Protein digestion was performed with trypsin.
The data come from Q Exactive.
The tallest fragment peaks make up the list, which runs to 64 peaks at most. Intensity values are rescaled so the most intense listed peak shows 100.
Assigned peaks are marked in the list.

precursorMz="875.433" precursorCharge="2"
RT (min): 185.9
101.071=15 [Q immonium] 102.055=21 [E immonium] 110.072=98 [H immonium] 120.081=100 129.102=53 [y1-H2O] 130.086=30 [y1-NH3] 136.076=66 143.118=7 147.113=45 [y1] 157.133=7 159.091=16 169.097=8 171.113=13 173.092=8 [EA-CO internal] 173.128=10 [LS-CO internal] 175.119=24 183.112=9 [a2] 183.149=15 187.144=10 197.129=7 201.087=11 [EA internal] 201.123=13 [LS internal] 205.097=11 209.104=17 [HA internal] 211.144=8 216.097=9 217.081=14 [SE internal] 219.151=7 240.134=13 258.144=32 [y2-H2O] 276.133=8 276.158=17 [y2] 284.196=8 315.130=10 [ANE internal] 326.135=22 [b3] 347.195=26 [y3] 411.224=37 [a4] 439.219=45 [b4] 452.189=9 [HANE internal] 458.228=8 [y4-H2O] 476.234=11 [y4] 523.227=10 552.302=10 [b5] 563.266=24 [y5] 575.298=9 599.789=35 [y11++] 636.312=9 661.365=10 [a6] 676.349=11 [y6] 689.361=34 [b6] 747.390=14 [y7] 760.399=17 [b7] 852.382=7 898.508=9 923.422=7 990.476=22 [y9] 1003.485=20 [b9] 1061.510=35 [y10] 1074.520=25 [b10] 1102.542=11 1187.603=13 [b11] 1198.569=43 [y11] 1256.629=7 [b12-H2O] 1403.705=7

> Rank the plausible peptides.
[-17.0265]-QVDLIHANEALSEAEK (0.99)